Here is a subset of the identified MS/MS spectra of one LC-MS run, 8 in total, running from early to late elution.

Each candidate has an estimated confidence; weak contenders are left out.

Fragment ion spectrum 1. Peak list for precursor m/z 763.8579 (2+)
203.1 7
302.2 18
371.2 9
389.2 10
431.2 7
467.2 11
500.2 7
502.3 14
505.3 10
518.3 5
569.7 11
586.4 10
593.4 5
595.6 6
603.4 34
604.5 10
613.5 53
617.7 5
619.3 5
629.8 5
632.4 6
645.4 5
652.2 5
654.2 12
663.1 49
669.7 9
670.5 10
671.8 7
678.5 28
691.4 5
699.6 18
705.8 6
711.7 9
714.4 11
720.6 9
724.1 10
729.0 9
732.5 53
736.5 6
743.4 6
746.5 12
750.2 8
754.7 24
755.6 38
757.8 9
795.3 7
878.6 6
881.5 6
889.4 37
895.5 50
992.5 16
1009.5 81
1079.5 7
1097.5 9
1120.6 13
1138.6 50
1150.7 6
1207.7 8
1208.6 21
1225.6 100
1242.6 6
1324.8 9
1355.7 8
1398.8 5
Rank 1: SDVSENYETAQRK (very strong)
Peak identities: b2 (203.1), b3 (302.2), b4-H2O (371.2), b4 (389.2), y3 (431.2), b5-H2O (500.2), y4 (502.3), y8++ (505.3), b5 (518.3), y9++ (569.7), y5-NH3 (586.4), y5 (603.4), y5 isotope (604.5), y10++ (613.5), b6 (632.4), y11++ (663.1), y6-H2O (714.4), y12++ (720.6), y6 (732.5), parent-H2O++ (754.7), b7 (795.3), y7-NH3 (878.6), y7 (895.5), y8-NH3 (992.5), y8 (1009.5), b10-NH3 (1079.5), y9-H2O (1120.6), y9 (1138.6), y10-H2O (1207.7), y10-NH3 (1208.6), y10 (1225.6), y11 (1324.8)

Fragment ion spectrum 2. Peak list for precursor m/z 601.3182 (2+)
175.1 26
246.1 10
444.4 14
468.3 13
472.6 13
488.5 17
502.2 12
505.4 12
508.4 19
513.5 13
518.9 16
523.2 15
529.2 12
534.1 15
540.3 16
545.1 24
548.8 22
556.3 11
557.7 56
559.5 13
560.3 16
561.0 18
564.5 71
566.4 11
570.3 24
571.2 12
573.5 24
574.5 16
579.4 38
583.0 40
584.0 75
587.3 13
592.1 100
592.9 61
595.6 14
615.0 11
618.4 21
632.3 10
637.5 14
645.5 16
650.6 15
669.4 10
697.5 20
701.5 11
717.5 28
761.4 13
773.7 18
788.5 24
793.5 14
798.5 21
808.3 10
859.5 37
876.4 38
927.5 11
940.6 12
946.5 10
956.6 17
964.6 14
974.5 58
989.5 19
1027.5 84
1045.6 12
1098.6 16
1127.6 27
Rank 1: ARDAAVITGGDR (very strong)
Peak identities: y1 (175.1), b5-NH3 (468.3), parent-H2O++ (592.1), y6 (618.4), a7 (669.4), b7 (697.5), y7 (717.5), y8 (788.5), b8 (798.5), y9 (859.5), y10 (974.5), b11 (1027.5)

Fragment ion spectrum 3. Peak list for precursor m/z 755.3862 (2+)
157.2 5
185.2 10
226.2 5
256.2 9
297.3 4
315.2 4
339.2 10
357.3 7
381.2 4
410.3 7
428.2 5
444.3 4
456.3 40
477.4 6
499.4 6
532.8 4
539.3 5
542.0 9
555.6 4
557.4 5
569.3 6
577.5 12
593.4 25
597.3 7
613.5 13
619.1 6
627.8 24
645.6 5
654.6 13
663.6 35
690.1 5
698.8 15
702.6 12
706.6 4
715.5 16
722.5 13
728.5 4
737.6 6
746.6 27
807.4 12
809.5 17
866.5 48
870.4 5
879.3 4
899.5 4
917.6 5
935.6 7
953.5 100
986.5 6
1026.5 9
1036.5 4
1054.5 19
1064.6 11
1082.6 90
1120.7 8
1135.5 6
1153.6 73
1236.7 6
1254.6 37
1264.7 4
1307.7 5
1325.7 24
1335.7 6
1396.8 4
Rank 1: LAATAESGSEHPLAR (very strong)
Peak identities: b2 (185.2), b3 (256.2), b4-H2O (339.2), b4 (357.3), b5-H2O (410.3), b5 (428.2), y4 (456.3), y9++ (477.4), y10-H2O++ (532.8), b6-H2O (539.3), y10++ (542.0), b6 (557.4), y11++ (577.5), y5 (593.4), y12++ (627.8), y13-H2O++ (654.6), y13++ (663.6), y14++ (698.8), y6 (722.5), parent-H2O++ (746.6), y7 (809.5), y8 (866.5), b10-H2O (899.5), b10 (917.6), y9-H2O (935.6), y9 (953.5), a11 (1026.5), b11-H2O (1036.5), b11 (1054.5), y10-H2O (1064.6), y10 (1082.6), y11-H2O (1135.5), y11 (1153.6), y12 (1254.6), b13 (1264.7), y13 (1325.7), b14 (1335.7), y14 (1396.8)

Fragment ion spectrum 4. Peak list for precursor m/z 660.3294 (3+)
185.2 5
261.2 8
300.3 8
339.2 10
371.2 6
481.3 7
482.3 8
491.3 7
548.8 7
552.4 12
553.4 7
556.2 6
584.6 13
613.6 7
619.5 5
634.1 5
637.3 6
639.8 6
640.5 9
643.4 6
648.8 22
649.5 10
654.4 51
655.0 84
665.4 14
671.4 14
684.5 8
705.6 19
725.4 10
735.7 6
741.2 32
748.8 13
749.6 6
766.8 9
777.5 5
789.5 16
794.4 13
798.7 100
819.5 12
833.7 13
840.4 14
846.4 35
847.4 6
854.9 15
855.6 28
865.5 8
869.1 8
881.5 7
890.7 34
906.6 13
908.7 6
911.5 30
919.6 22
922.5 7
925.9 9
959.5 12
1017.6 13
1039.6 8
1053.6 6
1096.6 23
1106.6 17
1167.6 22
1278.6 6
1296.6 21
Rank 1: QAAIDAIEAGKADAYTENK (very strong)
Peak identities: y2 (261.2), b5-H2O (481.3), b5-NH3 (482.3), y4 (491.3), y10++ (548.8), b6-H2O (552.4), y11++ (584.6), y5-NH3 (637.3), y12-H2O++ (639.8), y12++ (648.8), y5 (654.4), b7-H2O (665.4), y13++ (705.6), y6 (725.4), y14++ (741.2), y15-H2O++ (789.5), b8-H2O (794.4), y15++ (798.7), y7 (840.4), y16++ (854.9), b9-H2O (865.5), y17-H2O++ (881.5), y17++ (890.7), y8 (911.5), b10-H2O (922.5), y18++ (925.9), y9 (1039.6), y10 (1096.6), y11 (1167.6), y12-H2O (1278.6), y12 (1296.6)

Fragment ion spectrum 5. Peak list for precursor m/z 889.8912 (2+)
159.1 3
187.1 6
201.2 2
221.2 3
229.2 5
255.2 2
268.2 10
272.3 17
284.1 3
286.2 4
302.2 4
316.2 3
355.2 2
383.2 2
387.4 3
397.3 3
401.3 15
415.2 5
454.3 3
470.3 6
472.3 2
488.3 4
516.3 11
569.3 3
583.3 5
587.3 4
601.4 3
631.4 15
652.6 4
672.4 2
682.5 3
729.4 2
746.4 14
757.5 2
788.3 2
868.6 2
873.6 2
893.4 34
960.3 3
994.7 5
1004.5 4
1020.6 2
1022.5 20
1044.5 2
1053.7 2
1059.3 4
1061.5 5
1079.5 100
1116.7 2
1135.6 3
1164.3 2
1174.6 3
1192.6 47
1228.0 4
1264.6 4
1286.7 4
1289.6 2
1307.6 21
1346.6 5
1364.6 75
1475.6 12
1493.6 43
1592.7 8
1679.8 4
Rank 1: VSVEGDLGEFDDDEPR (very strong)
Peak identities: a2 (159.1), b2 (187.1), y2-NH3 (255.2), b3-H2O (268.2), y2 (272.3), b3 (286.2), y3-H2O (383.2), a4 (387.4), b4-H2O (397.3), y3 (401.3), b4 (415.2), b5-H2O (454.3), b5 (472.3), y4 (516.3), b6-H2O (569.3), b6 (587.3), y5 (631.4), a7 (672.4), b7-H2O (682.5), y6 (746.4), b8 (757.5), b9-H2O (868.6), y7 (893.4), y8-H2O (1004.5), y8 (1022.5), y9-H2O (1061.5), y9 (1079.5), y10-H2O (1174.6), y10 (1192.6), y11-H2O (1289.6), y11 (1307.6), y12-H2O (1346.6), y12 (1364.6), y13-H2O (1475.6), y13 (1493.6), y14 (1592.7), y15 (1679.8)

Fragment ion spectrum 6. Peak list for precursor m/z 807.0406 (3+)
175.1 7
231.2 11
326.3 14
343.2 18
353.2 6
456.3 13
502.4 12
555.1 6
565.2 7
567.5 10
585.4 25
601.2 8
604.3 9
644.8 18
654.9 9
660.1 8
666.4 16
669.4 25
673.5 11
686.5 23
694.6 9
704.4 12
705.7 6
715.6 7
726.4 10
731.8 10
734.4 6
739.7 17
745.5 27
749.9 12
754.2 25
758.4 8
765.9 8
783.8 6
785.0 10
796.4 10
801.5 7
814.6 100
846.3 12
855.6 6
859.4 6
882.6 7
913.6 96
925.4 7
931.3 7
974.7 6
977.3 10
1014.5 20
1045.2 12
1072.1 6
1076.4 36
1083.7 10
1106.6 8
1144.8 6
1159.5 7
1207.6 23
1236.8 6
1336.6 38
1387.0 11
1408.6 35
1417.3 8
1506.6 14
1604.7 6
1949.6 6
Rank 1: TEYDHVTDDMEAVVGATELPAR (very strong)
Peak identities: y1 (175.1), b2 (231.2), y3-NH3 (326.3), y3 (343.2), y4 (456.3), y5 (585.4), b10++ (604.3), y6 (686.5), b12++ (704.4), b6 (745.5), b13++ (754.2), y8-H2O (796.4), y8 (814.6), b7 (846.3), y9 (913.6), b9 (1076.4), y11 (1083.7), y21++ (1159.5), b10 (1207.6), b11 (1336.6), b13 (1506.6)

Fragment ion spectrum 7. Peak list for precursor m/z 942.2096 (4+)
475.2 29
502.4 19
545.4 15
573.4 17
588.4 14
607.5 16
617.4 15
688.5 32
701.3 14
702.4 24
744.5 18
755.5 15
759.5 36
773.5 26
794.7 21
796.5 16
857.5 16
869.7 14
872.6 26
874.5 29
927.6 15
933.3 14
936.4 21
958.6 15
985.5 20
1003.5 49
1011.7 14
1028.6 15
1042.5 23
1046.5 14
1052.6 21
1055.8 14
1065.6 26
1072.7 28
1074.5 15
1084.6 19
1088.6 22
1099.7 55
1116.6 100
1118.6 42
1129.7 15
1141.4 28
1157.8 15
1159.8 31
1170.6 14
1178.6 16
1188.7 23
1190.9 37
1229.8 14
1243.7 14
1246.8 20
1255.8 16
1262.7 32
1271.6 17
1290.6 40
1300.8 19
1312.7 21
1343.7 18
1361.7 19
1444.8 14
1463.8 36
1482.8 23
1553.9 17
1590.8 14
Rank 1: AGDIDRM[+15.9949]LDIPVYDIMSSPVVTATADETAEAVVER (strong)
Peak identities: y4 or b9++ (502.4), y5 (573.4), b11++ (607.5), y6 (702.4), y7 (773.5), y8-NH3 (857.5), y8 (874.5), b9-H2O or y9-H2O (985.5), y9 or b9 (1003.5), y21++ (1088.6), b10 (1116.6), y10 (1118.6), b23-H2O++ (1229.8), y12 (1290.6), b12 (1312.7), y13-H2O (1343.7), y13 (1361.7), y14-H2O (1444.8), b14 (1590.8)

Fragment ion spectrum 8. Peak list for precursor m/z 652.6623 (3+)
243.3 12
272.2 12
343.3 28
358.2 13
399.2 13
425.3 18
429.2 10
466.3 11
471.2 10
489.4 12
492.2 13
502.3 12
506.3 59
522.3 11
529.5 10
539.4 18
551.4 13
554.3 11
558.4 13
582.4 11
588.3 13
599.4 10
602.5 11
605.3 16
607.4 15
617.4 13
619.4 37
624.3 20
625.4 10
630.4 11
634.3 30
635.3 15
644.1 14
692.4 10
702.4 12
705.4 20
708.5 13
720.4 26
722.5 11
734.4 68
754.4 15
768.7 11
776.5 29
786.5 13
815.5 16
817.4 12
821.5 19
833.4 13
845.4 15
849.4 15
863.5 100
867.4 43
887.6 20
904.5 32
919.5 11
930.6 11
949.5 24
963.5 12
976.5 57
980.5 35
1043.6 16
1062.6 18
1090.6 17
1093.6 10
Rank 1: YQEALDFLLEDLYAPR (very strong)
Peak identities: y2 (272.2), y3 (343.3), b4 (492.2), y4 (506.3), b5-NH3 (588.3), b5 (605.3), y5 (619.4), a6 (692.4), b6-H2O (702.4), b6 (720.4), y6 (734.4), y13++ (768.7), y7-H2O (845.4), b7-H2O (849.4), y7 (863.5), b7 (867.4), y8 (976.5), b8 (980.5), b9 (1093.6)

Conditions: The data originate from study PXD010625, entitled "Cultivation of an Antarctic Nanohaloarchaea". Experimental condition: run type: fraction series; organism: Candidatus Nanohaloarchaeum antarcticus with Halorubrum lacusprofundi (enrichment co-culture); material: cells (whole cell protein extract); extract: SDS-PAGE gel slice, in-gel trypsin digest; fraction: gel slice below 52 kDa. Digest: trypsin. Acquired on Orbitrap Fusion Lumos. The fragment scans are low resolution (about ±0.5 m/z).